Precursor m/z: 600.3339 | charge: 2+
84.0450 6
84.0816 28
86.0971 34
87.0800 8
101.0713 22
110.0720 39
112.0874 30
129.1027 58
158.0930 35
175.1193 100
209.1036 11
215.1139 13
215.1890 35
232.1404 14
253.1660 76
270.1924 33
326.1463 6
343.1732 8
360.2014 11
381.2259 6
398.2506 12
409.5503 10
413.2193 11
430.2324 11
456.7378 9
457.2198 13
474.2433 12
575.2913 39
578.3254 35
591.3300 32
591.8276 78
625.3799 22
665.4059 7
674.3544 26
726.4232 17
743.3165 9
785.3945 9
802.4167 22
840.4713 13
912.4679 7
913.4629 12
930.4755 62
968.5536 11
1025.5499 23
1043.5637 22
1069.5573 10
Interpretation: LRQQVTNQGR (0.99)
Calculated mass: 1198.6531 Da
Error: +0.2 ppm
Backbone bonds with an ion: 8 of 9
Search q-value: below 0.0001
Taxon: Mus musculus
Order not shown by the fragments: L1-R2
Labelled peaks: 175.1193 y1+ | 591.8276 parent-NH3++ | 253.1660 b2-NH3+ | 930.4755 y8+ | 575.2913 y5+ | 158.0930 y1-NH3+ | 86.0971 L/I immonium | 270.1924 b2+ | 591.3300 parent-H2O++ | 112.0874 R-NH3 immonium | 674.3544 y6+ | 1025.5499 b9+ | 625.3799 b5+ | 802.4167 y7+ | 101.0713 Q immonium | 726.4232 b6+ | 232.1404 y2+ | 457.2198 y4-NH3+ | 215.1139 y2-NH3+ | 840.4713 b7+ | 474.2433 y4+ | 398.2506 b3+ | 360.2014 y3+ | 1069.5573 y9-NH3+ | 785.3945 y7-NH3+ | 456.7378 y8-H2O++ | 343.1732 y3-NH3+ | 912.4679 y8-H2O+ | 84.0450 Q-NH3 immonium | 381.2259 b3-NH3+

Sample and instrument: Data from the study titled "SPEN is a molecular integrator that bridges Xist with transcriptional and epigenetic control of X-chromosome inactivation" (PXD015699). Sample from Mus musculus. Conditions of this sample: material: nuclear extract; extract: GFP-trap immunoprecipitate. The protease used was trypsin. Instrument and fragmentation method: Q Exactive HF-X, HCD.